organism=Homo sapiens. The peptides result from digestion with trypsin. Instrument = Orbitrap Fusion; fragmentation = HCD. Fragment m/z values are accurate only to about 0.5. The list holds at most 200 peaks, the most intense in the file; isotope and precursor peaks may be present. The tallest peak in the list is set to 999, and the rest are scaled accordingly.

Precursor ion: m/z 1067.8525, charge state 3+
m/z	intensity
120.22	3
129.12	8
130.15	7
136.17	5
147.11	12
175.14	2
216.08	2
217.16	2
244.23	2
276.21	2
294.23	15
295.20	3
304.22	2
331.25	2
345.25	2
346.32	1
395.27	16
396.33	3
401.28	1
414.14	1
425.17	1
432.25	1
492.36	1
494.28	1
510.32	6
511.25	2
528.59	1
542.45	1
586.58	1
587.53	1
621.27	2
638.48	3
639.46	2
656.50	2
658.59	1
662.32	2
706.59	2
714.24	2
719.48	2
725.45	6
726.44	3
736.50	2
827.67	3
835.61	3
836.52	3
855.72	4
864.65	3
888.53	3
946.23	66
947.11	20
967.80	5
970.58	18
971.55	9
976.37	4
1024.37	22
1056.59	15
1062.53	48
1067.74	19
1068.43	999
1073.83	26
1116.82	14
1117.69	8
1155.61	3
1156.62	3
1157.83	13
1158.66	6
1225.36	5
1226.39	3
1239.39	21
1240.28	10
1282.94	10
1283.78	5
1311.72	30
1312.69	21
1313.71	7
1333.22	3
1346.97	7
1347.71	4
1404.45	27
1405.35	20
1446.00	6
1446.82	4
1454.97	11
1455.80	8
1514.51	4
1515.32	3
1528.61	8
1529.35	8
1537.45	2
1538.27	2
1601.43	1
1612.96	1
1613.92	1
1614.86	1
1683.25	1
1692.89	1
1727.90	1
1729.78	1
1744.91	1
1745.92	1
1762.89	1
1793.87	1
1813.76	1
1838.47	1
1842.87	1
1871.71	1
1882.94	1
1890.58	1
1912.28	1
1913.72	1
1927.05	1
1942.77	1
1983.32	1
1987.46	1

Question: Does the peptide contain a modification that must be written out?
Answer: Modifications to report: none.

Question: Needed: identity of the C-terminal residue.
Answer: Lysine, written K.

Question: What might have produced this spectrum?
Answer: LGNPTRSEDLLDYGPFRDVPAYSQDTFK (0.99)

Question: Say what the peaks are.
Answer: 120.22 imm(F) | 129.12 y1-H2O | 136.17 imm(Y) | 147.11 y1 | 276.21 y2-H2O | 294.23 y2 | 395.27 y3 | 396.33 y3 iso1 | 510.32 y4 | 511.25 y4 iso1 | 638.48 y5 | 656.50 b12++ | 725.45 y6 | 726.44 b7 | 864.65 y15++ | 946.23 y16++ | 970.58 b9 | 971.55 b9 iso1 | 1024.37 b18++ | 1056.59 y9 | 1073.83 b19++ | 1116.82 y19++ | 1155.61 y10 | 1156.62 y10 iso1 | 1157.83 b21++ | 1239.39 b22++ | 1282.94 b23++ | 1311.72 b12 | 1312.69 b12 iso1 | 1346.97 b24++ | 1404.45 b25++ | 1446.00 b26-H2O++ | 1454.97 b26++ | 1528.61 b27++ | 1727.90 y15

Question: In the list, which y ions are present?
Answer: y1, y2, y3, y4, y5, y6, y9, y10, y15, y16 and y19.

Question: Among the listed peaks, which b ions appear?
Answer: b7, b9, b12, b18, b19, b21, b22, b23, b24, b25, b26 and b27.

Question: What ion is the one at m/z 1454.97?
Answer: The signal at m/z 1454.97 is annotated b26++: the first 26 residues (LGNPTRSEDLLDYGPFRDVPAYSQDT), charge 2+.

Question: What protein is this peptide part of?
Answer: Dolichyl-diphosphooligosaccharide--protein glycosyltransferase subunit 1 (RPN1, P04843), residues 188 to 215.